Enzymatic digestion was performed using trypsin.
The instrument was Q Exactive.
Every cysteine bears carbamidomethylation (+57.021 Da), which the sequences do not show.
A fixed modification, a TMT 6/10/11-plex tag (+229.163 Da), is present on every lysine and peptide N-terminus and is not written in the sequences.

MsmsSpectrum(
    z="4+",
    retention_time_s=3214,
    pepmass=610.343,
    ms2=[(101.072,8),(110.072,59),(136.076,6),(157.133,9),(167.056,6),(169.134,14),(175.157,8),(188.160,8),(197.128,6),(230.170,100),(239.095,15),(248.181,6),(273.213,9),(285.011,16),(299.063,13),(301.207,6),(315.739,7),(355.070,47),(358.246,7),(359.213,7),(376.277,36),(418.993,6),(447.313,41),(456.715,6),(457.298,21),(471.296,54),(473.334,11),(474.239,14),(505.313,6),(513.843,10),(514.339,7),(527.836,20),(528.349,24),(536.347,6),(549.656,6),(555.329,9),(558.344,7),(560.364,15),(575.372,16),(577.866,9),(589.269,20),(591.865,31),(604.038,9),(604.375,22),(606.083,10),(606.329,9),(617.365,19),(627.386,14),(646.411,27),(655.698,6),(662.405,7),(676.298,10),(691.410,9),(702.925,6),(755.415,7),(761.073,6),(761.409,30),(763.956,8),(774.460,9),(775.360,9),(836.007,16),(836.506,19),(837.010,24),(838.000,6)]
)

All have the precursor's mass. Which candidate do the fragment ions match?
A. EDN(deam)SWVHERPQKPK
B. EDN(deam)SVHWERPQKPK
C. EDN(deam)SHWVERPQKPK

B, which is EDN(deam)SVHWERPQKPK. Matching b and y ions: 9 for A, 13 for B and 9 for C.

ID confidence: 0.99
Explained peaks:
y1	376.277
y2	473.334
y5++	528.349
y8++	763.956
y9+++	555.329
y11+++	617.365
y12+++	655.698
b1	359.213
b2	474.239
b3	589.269
b4	676.298
b5	775.360
b6++	456.715
y7-NH3++	662.405
p-NH3++++	606.083
imm(Q)	101.072
imm(H)	110.072
intact tag	230.170
p-NH3++++ M+1	606.329